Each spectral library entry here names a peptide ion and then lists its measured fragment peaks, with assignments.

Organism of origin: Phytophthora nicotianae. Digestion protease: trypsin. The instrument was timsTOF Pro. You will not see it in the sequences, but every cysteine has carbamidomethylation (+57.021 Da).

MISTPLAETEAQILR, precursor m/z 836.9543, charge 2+
254.153: 1
340.217: 1
341.148: 1
357.249: 4
385.246: 5
415.205: 4 <b4-H2O>
417.216: 1
435.225: 7
448.238: 2
486.263: 1
502.298: 1
520.315: 13
530.299: 4
543.331: 1
548.310: 19
597.218: 1
714.894: 1 <y13 2+>
715.391: 2 <y13 2+ isotope>
729.389: 2
773.413: 3
787.418: 19
829.426: 1
830.470: 5 <y7>
843.439: 1 <b8>
888.451: 3
902.446: 6
959.525: 5 <y8>
970.476: 1
1012.482: 1
1030.537: 16 <y9>
1044.533: 1
1045.548: 3
1127.557: 100
1143.642: 2 <y10>
1240.698: 35 <y11>
1290.621: 29
1323.732: 1 <y12-H2O>
1341.754: 3 <y12>
1391.748: 3
1403.744: 2
1427.778: 4
1447.732: 2
1460.721: 8
1561.791: 3
1636.869: 7
1654.880: 3
1656.841: 9
1672.895: 37
1674.858: 96
Assignment confidence: near certain, 99%

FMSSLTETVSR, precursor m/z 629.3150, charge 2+
242.152: 2
251.124: 3 <a2>
279.123: 11
344.190: 3 <y3-NH3>
348.138: 3 <b3-H2O>
361.218: 2 <y3>
366.149: 4 <b3>
414.711: 2
419.188: 2
421.340: 2
427.183: 2
429.293: 4
431.282: 2
435.168: 8 <b4-H2O>
438.240: 3
482.248: 5
483.759: 5
497.744: 4
503.262: 4
506.250: 4
518.309: 3
520.258: 2
555.785: 5 <y10 2+>
568.783: 3
573.304: 3 <y5-H2O>
574.362: 2
585.785: 3
588.082: 2
591.312: 15 <y5>
599.350: 2
605.799: 3
637.396: 5
646.332: 4
664.332: 3
674.352: 10 <y6-H2O>
692.361: 53 <y6>
703.384: 8
707.283: 4
742.875: 2
787.455: 3
800.457: 4
805.454: 13 <y7>
809.398: 4
826.385: 4
827.396: 15
838.421: 4
850.429: 3
863.540: 3
881.405: 2
892.469: 31 <y8>
925.452: 2
944.482: 2
960.449: 2
962.512: 4
979.512: 100 <y9>
986.991: 3
989.551: 2
993.481: 11
1000.844: 3
1010.592: 2
1011.487: 7
1094.522: 5
1110.549: 5 <y10>
1240.608: 11
Assignment confidence: near certain, 99%

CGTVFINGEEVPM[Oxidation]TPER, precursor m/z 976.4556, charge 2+
400.158: 1 <b4-H2O>
401.216: 1 <y3>
565.245: 2 <b5>
660.317: 2 <b6-H2O>
678.332: 3 <b6>
682.373: 3
746.350: 17 <y6>
748.357: 1
775.339: 1 <b7-NH3>
792.379: 2 <b7>
845.421: 2 <y7>
974.466: 2 <y8>
979.011: 2
1107.479: 4 <b10>
1160.543: 3 <y10>
1189.544: 1
1206.545: 6 <b11>
1274.572: 5 <y11>
1387.645: 1 <y12>
1534.732: 2 <y13>
1932.883: 1
1934.877: 9
1949.869: 4
1951.887: 100 <p>
1954.900: 6
Assignment confidence: near certain, 99%